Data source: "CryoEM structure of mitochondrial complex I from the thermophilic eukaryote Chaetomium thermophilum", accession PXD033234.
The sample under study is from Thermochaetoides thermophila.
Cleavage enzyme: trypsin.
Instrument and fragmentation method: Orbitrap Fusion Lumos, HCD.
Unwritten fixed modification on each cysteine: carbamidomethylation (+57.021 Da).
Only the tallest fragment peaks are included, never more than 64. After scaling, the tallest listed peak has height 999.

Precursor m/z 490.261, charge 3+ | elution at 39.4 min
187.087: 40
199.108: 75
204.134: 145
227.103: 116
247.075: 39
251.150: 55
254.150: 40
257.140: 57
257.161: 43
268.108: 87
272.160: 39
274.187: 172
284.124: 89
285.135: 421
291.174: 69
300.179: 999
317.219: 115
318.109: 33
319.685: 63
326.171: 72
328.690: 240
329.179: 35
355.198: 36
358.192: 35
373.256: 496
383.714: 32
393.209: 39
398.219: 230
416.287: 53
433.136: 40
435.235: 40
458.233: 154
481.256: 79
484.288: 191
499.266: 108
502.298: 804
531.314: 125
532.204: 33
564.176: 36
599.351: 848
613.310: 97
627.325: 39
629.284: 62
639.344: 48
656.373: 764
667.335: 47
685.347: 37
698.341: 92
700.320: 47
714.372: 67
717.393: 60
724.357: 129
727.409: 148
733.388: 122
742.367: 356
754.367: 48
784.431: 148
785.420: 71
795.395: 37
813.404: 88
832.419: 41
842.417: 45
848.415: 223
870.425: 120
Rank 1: FHITWGAGPEVVR
Match probability: 99%
Elemental formula: C69H101N19O17
Calculated monoisotopic mass: 1467.7623 Da
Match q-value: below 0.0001
Organism: Chaetomium thermophilum
Residues the ladder does not order: F1-H2, V12-R13
Ions assigned: 199.108 = int. PE-28; 227.103 = int. PE; 251.150 = int. HI; 257.140 = a2; 257.161 = y2-17; 274.187 = y2; 284.124 = int. GPE; 285.135 = b2; 291.174 = y5-18^2; 300.179 = y5^2; 319.685 = y6-18^2; 326.171 = int. PEV; 328.690 = y6^2; 373.256 = y3; 383.714 = y8-18^2; 398.219 = b3; 481.256 = b4-18; 484.288 = y4-18; 499.266 = b4; 502.298 = y4; 599.351 = y5; 639.344 = y6-17; 656.373 = y6; 667.335 = b5-18; 685.347 = b5; 714.372 = a6; 724.357 = b6-18; 727.409 = y7; 742.367 = b6; 784.431 = y8; 795.395 = b7-18; 813.404 = b7; 870.425 = b8
Looks chimeric with: M[Oxidation]DWDVLGK, 2+, precursor 490.23. Ions: 204.134 = y2; 317.219 = y3; 416.287 = y4; 531.314 = y5; 564.176 = b4; 717.393 = y6; 832.419 = y7